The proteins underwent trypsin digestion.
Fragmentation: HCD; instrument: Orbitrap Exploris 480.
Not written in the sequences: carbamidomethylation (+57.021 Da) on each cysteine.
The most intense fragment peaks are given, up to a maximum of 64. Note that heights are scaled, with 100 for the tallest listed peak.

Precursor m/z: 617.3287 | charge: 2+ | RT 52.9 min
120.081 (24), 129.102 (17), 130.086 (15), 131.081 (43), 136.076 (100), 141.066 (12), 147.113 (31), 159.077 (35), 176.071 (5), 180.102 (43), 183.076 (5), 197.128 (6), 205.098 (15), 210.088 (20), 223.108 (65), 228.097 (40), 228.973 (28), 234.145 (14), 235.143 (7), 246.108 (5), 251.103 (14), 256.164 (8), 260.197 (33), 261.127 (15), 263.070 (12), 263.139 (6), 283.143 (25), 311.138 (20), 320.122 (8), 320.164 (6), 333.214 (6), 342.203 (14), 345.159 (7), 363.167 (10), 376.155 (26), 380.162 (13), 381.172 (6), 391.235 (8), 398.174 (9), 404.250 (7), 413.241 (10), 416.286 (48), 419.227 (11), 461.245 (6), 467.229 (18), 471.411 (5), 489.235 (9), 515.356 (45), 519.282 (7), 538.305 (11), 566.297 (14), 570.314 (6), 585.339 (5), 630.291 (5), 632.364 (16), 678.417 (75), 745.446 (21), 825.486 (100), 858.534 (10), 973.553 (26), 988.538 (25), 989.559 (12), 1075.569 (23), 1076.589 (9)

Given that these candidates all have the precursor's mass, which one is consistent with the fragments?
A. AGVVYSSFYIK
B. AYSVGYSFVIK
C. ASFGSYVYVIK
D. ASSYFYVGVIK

Result: D, ASSYFYVGVIK.

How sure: almost certain
Peaks accounted for: [(120.081, "immonium F"), (129.102, "y1-H2O"), (130.086, "y1-NH3"), (131.081, "a2"), (136.076, "immonium Y"), (141.066, "b2-H2O"), (147.113, "y1"), (159.077, "b2"), (223.108, "int. SY-CO"), (228.097, "b3-H2O"), (235.143, "int. YV-CO"), (246.108, "b3"), (251.103, "int. SY"), (256.164, "int. VGV"), (260.197, "y2"), (263.139, "int. YV"), (283.143, "int. YF-CO"), (311.138, "int. YF"), (380.162, "int. SYF-H2O"), (398.174, "int. SYF"), (413.241, "y7(2+)"), (416.286, "y4"), (419.227, "int. YVGV"), (467.229, "int. FYVG"), (515.356, "y5"), (678.417, "y6"), (825.486, "y7"), (988.538, "y8"), (1075.569, "y9")]